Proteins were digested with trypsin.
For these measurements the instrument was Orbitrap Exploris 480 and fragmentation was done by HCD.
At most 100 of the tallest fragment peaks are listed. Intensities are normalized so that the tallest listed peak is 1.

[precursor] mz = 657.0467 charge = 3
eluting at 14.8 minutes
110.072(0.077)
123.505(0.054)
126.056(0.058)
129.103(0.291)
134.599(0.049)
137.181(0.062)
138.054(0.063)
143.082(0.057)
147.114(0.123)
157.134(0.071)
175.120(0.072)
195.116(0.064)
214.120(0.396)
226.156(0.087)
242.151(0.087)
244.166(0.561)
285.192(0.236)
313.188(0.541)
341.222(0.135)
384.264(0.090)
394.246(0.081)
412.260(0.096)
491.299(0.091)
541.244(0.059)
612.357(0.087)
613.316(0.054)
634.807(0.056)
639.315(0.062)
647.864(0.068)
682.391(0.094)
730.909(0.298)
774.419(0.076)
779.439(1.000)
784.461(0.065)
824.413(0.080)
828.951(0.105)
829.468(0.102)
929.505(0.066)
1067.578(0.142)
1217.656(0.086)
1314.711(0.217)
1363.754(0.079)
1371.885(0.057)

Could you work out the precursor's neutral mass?
1968.118 Da, which is the difference m/z − 1.00728 multiplied by 3.

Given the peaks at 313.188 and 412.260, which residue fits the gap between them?
The gap comes to 99.072. The residue that fits is valine (V), residue mass 99.068.

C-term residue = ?
Lysine, K.

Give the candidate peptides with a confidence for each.
- AAAVVPPPAKPADTPKVDPK 99%

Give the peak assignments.
129.103 [y1-18], 143.082 [b2], 147.114 [y1], 214.120 [b3], 226.156 [y2-18], 242.151 [internal AAV], 244.166 [y2], 285.192 [a4], 313.188 [b4], 341.222 [internal AAVV], 384.264 [a5], 394.246 [b5-18], 412.260 [b5], 491.299 [b6-18], 682.391 [y13(2+)], 730.909 [y14(2+)], 779.439 [y15(2+)], 784.461 [y7], 1067.578 [y10], 1363.754 [y13]

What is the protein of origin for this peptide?
SPOR domain-containing protein (C3Y92_11235, A0A4P6HKV6, Solidesulfovibrio carbinolicus), residues 157 to 176.

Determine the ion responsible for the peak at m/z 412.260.
The identity of the m/z 412.260 peak is b5: the first 5 residues (AAAVV), charge 1+.

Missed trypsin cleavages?
Yes; the enzyme missed 1, after K16.

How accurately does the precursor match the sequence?
The error is +7.0 ppm, given a calculated m/z of 657.0421.